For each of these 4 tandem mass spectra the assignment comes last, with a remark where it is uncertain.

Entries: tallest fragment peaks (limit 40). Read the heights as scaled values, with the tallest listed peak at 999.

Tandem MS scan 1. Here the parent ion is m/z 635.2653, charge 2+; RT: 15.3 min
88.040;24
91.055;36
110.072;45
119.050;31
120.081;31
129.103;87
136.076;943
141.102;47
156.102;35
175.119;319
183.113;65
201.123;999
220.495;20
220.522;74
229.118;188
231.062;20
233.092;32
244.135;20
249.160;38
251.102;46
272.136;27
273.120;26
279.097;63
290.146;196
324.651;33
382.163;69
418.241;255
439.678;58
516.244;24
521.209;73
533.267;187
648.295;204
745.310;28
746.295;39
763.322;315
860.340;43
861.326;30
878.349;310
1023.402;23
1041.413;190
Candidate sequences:
  SQGKDDDSFDR (fairly confident, 90%)
Formula: C50H76N16O23
Precursor mass error: -8.6 ppm
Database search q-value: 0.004
Residues the ladder does not order: S1-G3, K4-D5, S8-F9
Explained peaks:
88.040;24 <Imm-D>
91.055;36 <n/a>
110.072;45 <n/a>
119.050;31 <n/a>
120.081;31 <Imm-F>
129.103;87 <n/a>
136.076;943 <n/a>
141.102;47 <n/a>
156.102;35 <n/a>
175.119;319 <y1>
183.113;65 <n/a>
201.123;999 <n/a>
220.495;20 <n/a>
220.522;74 <n/a>
229.118;188 <n/a>
231.062;20 <n/a>
233.092;32 <n/a>
244.135;20 <n/a>
249.160;38 <n/a>
251.102;46 <n/a>
272.136;27 <y2-18>
273.120;26 <b3>
279.097;63 <n/a>
290.146;196 <y2>
324.651;33 <n/a>
382.163;69 <n/a>
418.241;255 <n/a>
439.678;58 <n/a>
516.244;24 <b5>
521.209;73 <n/a>
533.267;187 <n/a>
648.295;204 <n/a>
745.310;28 <n/a>
746.295;39 <b7>
763.322;315 <n/a>
860.340;43 <n/a>
861.326;30 <n/a>
878.349;310 <n/a>
1023.402;23 <n/a>
1041.413;190 <n/a>

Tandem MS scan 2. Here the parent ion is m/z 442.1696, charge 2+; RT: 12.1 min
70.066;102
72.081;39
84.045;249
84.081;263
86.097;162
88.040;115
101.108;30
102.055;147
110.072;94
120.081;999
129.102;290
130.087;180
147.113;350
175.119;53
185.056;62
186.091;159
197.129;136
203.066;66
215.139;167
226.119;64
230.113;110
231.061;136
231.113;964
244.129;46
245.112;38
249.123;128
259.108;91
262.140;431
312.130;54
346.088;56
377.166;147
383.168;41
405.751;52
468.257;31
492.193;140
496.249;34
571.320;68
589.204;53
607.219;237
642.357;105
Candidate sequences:
  FDEDDDK (leaning, 70%)
Explained peaks:
70.066;102 <n/a>
72.081;39 <n/a>
84.045;249 <Imm-E-18>
84.081;263 <Imm-K-17>
86.097;162 <n/a>
88.040;115 <Imm-D>
101.108;30 <Imm-K>
102.055;147 <Imm-E>
110.072;94 <n/a>
120.081;999 <Imm-F>
129.102;290 <y1-18>
130.087;180 <y1-17>
147.113;350 <y1>
175.119;53 <n/a>
185.056;62 <n/a>
186.091;159 <n/a>
197.129;136 <n/a>
203.066;66 <n/a>
215.139;167 <n/a>
226.119;64 <n/a>
230.113;110 <n/a>
231.061;136 <n/a>
231.113;964 <n/a>
244.129;46 <y2-18>
245.112;38 <y2-17>
249.123;128 <n/a>
259.108;91 <n/a>
262.140;431 <y2>
312.130;54 <n/a>
346.088;56 <int(DDD)>
377.166;147 <y3>
383.168;41 <n/a>
405.751;52 <n/a>
468.257;31 <n/a>
492.193;140 <y4>
496.249;34 <n/a>
571.320;68 <n/a>
589.204;53 <n/a>
607.219;237 <n/a>
642.357;105 <n/a>

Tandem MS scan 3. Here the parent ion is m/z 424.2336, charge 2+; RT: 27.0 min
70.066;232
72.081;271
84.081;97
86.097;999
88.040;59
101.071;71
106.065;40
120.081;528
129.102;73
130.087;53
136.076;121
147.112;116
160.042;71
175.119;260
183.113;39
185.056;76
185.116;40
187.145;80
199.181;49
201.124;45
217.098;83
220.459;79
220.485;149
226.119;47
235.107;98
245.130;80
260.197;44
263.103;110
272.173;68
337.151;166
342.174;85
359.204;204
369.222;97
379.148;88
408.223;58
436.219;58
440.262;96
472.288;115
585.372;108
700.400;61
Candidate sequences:
  FDILPSR (leaning, 80%)
Explained peaks:
70.066;232 <Imm-P>
72.081;271 <n/a>
84.081;97 <n/a>
86.097;999 <Imm-L/I>
88.040;59 <Imm-D>
101.071;71 <n/a>
106.065;40 <n/a>
120.081;528 <Imm-F>
129.102;73 <n/a>
130.087;53 <n/a>
136.076;121 <n/a>
147.112;116 <n/a>
160.042;71 <n/a>
175.119;260 <y1>
183.113;39 <n/a>
185.056;76 <n/a>
185.116;40 <n/a>
187.145;80 <n/a>
199.181;49 <n/a>
201.124;45 <n/a>
217.098;83 <n/a>
220.459;79 <n/a>
220.485;149 <n/a>
226.119;47 <n/a>
235.107;98 <a2>
245.130;80 <n/a>
260.197;44 <n/a>
263.103;110 <b2>
272.173;68 <n/a>
337.151;166 <n/a>
342.174;85 <y3-17>
359.204;204 <y3>
369.222;97 <n/a>
379.148;88 <n/a>
408.223;58 <n/a>
436.219;58 <n/a>
440.262;96 <n/a>
472.288;115 <y4>
585.372;108 <y5>
700.400;61 <y6>

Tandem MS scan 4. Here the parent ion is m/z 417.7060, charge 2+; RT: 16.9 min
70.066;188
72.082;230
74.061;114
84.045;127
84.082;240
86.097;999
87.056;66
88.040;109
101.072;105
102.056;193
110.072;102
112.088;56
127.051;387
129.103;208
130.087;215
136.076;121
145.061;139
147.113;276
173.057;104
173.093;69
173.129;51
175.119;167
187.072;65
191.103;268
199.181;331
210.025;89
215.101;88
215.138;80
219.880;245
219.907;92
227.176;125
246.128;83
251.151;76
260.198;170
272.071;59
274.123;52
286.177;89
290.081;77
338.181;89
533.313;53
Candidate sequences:
  GDEC[+57.0215]ILK (leaning, 70%)
Explained peaks:
70.066;188 <n/a>
72.082;230 <n/a>
74.061;114 <n/a>
84.045;127 <Imm-E-18>
84.082;240 <Imm-K-17>
86.097;999 <Imm-L/I>
87.056;66 <n/a>
88.040;109 <Imm-D>
101.072;105 <n/a>
102.056;193 <Imm-E>
110.072;102 <n/a>
112.088;56 <n/a>
127.051;387 <n/a>
129.103;208 <y1-18>
130.087;215 <y1-17>
136.076;121 <n/a>
145.061;139 <a2>
147.113;276 <y1>
173.057;104 <b2>
173.093;69 <n/a>
173.129;51 <n/a>
175.119;167 <n/a>
187.072;65 <n/a>
191.103;268 <n/a>
199.181;331 <n/a>
210.025;89 <n/a>
215.101;88 <n/a>
215.138;80 <n/a>
219.880;245 <n/a>
219.907;92 <n/a>
227.176;125 <n/a>
246.128;83 <n/a>
251.151;76 <n/a>
260.198;170 <y2>
272.071;59 <n/a>
274.123;52 <n/a>
286.177;89 <n/a>
290.081;77 <n/a>
338.181;89 <n/a>
533.313;53 <y4>

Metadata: The protein sample was treated with trypsin for digestion. Data were collected with HCD fragmentation on Q Exactive HF.